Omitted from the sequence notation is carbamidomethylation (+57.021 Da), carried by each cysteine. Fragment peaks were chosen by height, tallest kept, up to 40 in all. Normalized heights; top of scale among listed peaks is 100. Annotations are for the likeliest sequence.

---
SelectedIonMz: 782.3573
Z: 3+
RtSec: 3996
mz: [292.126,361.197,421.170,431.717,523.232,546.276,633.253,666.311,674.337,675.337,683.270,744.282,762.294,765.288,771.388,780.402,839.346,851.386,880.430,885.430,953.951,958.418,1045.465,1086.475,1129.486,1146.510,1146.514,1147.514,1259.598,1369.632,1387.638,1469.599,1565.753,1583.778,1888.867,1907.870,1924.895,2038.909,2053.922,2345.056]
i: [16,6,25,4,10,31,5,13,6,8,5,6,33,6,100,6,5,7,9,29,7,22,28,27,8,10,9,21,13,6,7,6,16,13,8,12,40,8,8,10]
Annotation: {"b3": 292.126, "y2": 361.197, "b4": 421.170, "y8^2": 523.232, "y4": 546.276, "b6": 633.253, "internal PDEPVQ": 666.311, "y5": 674.337, "b7-18": 744.282, "b7": 762.294, "y6": 771.388, "y7": 885.430, "y16-18^2": 953.951, "b9": 958.418, "y8": 1045.465, "b10": 1086.475, "y9-17": 1129.486, "y9": 1146.510, "y10": 1259.598, "y11-18": 1369.632, "y11": 1387.638, "y13-18": 1565.753, "y13": 1583.778, "y16-17": 1907.870, "y16": 1924.895, "y17": 2053.922, "precursor": 2345.056}
Sequences that fit: {"SGFEPDEPVQITCNPQGQWR": 0.99}
Formula: C101H149N29O34S | Cleavages seen: 13 of 19 | Protein: Sushi domain-containing protein (A0A8C2G7J7) | Measured neutral mass: 2344.050 Da | Order not shown by the fragments: S1-F3, P5-D6, P8-V9, G17-Q18, W19-R20

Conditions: The proteins underwent trypsin digestion. Measurements were performed with timsTOF Pro as the instrument.